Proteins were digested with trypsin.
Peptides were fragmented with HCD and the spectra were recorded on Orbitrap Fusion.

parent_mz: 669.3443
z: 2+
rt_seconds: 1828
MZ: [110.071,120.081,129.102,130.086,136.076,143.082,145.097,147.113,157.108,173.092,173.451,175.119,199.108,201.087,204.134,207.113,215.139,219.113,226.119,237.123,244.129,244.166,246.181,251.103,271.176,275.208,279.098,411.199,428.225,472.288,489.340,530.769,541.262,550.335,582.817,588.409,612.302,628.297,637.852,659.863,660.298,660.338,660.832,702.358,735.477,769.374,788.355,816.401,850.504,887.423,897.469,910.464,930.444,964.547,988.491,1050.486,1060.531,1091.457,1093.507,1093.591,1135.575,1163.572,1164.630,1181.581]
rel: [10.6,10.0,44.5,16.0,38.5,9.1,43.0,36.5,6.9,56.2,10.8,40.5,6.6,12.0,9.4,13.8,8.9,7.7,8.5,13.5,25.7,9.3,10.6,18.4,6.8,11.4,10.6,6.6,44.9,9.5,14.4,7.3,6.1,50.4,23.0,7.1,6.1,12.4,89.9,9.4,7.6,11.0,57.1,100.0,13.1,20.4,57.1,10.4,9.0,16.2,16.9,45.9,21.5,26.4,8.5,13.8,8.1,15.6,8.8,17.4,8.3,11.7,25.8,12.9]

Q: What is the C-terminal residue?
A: Arginine, i.e. R.

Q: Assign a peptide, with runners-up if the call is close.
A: RGVDASSDVYLR - 0.99

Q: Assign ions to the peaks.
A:
imm. Y: 136.076
y1-H2O: 157.108
y1: 175.119
y2-NH3: 271.176
b4-NH3: 411.199
b4: 428.225
y4: 550.335
precursor-H2O²⁺: 660.338
precursor-NH3²⁺: 660.832
b8: 788.355
b9: 887.423
y8: 910.464
b10: 1050.486
a11: 1135.575
b11: 1163.572
y11: 1181.581
Probable second peptide in the scan: TAAENDFVTLKK/2 at m/z 668.86, with y1 147.113, b2 173.092, b3 244.129, y2 275.208, y4 489.340, y5 588.409, y6 735.477, y7 850.504, y8 964.547, y9 1093.591, y10 1164.630